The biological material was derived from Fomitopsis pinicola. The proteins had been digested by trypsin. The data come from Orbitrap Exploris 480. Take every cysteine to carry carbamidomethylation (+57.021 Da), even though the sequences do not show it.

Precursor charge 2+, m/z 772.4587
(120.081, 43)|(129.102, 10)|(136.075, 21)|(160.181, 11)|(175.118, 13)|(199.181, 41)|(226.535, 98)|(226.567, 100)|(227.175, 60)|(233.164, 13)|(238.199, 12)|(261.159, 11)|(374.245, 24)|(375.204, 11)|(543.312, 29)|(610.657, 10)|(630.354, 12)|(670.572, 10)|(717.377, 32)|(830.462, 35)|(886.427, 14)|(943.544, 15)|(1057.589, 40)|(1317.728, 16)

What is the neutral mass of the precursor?
1542.903 Da, calculated as (m/z − 1.00728) × 2.

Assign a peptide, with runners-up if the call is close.
IIFINLISSPEGLK
ID confidence: firm
Runners-up: -

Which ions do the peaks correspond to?
543.31  y5
717.38  y7
830.46  y8
943.54  y9
1057.59  y10
1317.73  y12
227.18  b2
374.25  b3
129.10  y1-H2O
199.18  a2
233.16  int IF-CO
261.16  int IF
375.20  int FIN
120.08  immonium F

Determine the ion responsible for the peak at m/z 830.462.
Peak at m/z 830.462, assigned y8: the last 8 residues (ISSPEGLK), charge 1+.

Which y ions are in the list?
y5, y7, y8, y9, y10 and y12.

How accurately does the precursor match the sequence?
Calculated m/z 772.4583 implies an error of +0.5 ppm.